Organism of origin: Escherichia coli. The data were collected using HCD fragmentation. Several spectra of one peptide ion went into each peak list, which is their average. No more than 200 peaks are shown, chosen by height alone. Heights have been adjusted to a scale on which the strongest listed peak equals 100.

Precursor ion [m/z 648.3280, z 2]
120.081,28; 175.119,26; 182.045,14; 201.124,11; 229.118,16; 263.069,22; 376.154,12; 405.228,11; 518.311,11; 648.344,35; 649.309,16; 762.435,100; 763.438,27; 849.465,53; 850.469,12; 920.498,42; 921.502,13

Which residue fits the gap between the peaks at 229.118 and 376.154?
The gap is 147.036, which matches methionine (M) with oxidation, residue mass 147.035.

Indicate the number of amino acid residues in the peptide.
11 residues.

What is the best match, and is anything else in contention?
IDM[Oxidation]ASPFIVMR (secure, 99%)

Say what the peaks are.
y1+ at 175.12 | y3+ at 405.23 | y4+ at 518.31 | y6+ at 762.44 | y7+ at 849.47 | y8+ at 920.50 | b2+ at 229.12 | b3+ at 376.15 | a2+ at 201.12 | internal-DM[Oxidation] at 263.07 | imm. F at 120.08 | y6+ M+1 at 763.44 | y7+ M+1 at 850.47 | y8+ M+1 at 921.50

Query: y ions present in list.
y1, y3, y4, y6, y7 and y8.

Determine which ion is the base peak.
m/z 762.435 is labelled y6+, which refers to the last 6 residues (PFIVMR), charge 1+.

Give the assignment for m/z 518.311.
The m/z 518.311 peak is y4+, meaning the last 4 residues (IVMR), charge 1+.

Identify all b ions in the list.
b2 and b3.